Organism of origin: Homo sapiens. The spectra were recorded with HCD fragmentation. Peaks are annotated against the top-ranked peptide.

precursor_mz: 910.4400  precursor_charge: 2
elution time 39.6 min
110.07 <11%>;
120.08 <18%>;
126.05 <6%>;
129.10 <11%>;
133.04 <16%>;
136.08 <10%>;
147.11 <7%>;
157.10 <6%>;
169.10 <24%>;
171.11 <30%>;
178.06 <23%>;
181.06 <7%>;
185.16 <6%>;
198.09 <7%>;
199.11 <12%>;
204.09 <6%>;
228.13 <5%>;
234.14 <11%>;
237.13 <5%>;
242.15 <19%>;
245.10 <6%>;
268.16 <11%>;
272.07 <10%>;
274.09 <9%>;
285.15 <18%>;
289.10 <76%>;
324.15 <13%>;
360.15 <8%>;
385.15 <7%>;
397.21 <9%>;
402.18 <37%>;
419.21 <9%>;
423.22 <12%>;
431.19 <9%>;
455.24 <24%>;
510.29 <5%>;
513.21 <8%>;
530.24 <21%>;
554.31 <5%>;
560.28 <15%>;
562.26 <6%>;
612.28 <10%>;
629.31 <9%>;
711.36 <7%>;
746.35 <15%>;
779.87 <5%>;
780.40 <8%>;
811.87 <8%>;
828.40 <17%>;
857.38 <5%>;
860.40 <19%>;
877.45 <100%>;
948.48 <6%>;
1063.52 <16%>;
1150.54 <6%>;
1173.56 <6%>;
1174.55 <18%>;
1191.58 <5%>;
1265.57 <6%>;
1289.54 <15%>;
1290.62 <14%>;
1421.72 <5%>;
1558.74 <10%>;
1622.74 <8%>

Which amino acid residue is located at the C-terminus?
It is leucine or isoleucine (L/I).

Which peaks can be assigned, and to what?
455.24 is y_3+, 554.31 is y_4+, 780.40 is y_6+, 877.45 is y_7+, 1063.52 is y_9+, 1191.58 is y_10+, 289.10 is b_2+, 402.18 is b_3+, 530.24 is b_4+, 629.31 is b_5+, 1173.56 is y_10-H2O+, 1174.55 is y_10-NH3+, 272.07 is b_2-NH3+, 385.15 is b_3-NH3+, 513.21 is b_4-NH3+, 612.28 is b_5-NH3+, 133.04 is a_1+, 228.13 is internal QV, 237.13 is internal VH, 242.15 is internal QL, 285.15 is internal VQG, 423.22 is internal PPEV, 560.28 is internal PPEVH, 110.07 is imm H

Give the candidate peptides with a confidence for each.
C(cam)QLQVQGEPPEVHWL
Match confidence: 99%

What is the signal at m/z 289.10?
Identity of m/z 289.10: b_2+ - the first 2 residues (CQ), charge 1+.